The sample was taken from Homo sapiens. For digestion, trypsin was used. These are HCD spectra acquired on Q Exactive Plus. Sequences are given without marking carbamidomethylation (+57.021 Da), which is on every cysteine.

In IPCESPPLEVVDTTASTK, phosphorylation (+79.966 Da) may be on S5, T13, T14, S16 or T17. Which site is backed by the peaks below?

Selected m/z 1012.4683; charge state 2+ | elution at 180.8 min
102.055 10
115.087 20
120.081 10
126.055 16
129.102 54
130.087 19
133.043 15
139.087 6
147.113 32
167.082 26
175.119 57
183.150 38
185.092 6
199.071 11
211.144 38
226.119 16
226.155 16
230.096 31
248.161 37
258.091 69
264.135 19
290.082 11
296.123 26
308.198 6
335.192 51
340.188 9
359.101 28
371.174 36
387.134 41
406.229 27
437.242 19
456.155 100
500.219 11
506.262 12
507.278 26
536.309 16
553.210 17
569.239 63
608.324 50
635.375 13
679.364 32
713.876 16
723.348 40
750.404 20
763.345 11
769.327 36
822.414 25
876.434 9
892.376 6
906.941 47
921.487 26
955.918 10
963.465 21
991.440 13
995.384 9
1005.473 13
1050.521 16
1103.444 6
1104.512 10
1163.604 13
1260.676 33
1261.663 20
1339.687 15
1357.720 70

site: S5 | peptide: IPCES(ph)PPLEVVDTTASTK. y6+ at 608.324, y7+ at 723.348 and y13+ at 1357.720 will fit S5 but will not fit T13. Agreement with y6+ at 608.324, y7+ at 723.348 and y13+ at 1357.720 is found for S5 but not for T14. The fragment evidence, y3+ at 335.192, y6+ at 608.324 and y13+ at 1357.720, agrees with S5 but not with S16.

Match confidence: very strong, 99%
Assigned peaks:
102.055: imm. E
129.102: y1-H2O+
130.087: y1-NH3+
133.043: imm. C(cam)
147.113: y1+
183.150: a2+
211.144: b2+
230.096: int(PC-CO)
248.161: y2+
258.091: int(PC)
290.082: int(CE)
308.198: int(PPL)
335.192: y3+
340.188: int(PLE)
371.174: b3+
387.134: int(PCE)
406.229: y4+
437.242: int(PPLE)
500.219: b4+
507.278: y5+
536.309: int(PPLEV)
569.239: b5-H3PO4+
608.324: y6+
635.375: int(PPLEVV)
679.364: y13++
713.876: y14-H3PO4++
723.348: y7+
763.345: b7-H3PO4+
822.414: y8+
876.434: b8-H3PO4+
906.941: y17-H3PO4++
921.487: y9+
955.918: y17++
963.465: p-H3PO4++
1005.473: b9-H3PO4+
1050.521: y10+
1103.444: b9+
1163.604: y11+
1260.676: y12+
1357.720: y13+